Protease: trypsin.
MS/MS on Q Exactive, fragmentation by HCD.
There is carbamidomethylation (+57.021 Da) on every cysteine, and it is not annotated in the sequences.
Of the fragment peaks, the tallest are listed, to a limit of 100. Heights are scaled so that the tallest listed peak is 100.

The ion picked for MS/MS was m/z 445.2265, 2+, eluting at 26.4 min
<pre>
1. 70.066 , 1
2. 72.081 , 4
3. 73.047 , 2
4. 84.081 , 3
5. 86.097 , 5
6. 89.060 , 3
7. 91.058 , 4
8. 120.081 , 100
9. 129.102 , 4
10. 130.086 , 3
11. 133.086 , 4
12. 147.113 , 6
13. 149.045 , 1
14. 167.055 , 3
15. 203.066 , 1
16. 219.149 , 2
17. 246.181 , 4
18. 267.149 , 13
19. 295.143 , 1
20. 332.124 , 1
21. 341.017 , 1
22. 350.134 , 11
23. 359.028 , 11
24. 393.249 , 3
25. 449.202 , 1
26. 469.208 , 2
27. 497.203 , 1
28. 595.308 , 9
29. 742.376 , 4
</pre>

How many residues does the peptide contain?
A total of 7 residues.

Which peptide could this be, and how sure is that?
FFSDFVK (prob. 0.99)

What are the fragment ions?
72.081 → V immonium
84.081 → K-NH3 immonium
120.081 → F immonium
129.102 → y1-H2O
130.086 → y1-NH3
147.113 → y1
203.066 → SD internal
246.181 → y2
267.149 → a2
295.143 → b2
332.124 → FSD-H2O internal
350.134 → FSD internal
393.249 → y3
449.202 → SDFV internal
469.208 → a4
497.203 → b4
595.308 → y5
742.376 → y6

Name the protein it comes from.
Beta sliding clamp (dnaN, B5Y6P1, Coprothermobacter proteolyticus), residues 73 to 79.

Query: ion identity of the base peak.
The signal at m/z 120.081 corresponds to F immonium, namely the immonium ion of phenylalanine.

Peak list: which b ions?
b2 and b4.

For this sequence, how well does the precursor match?
Theory gives m/z 445.2264; the error is then +0.3 ppm.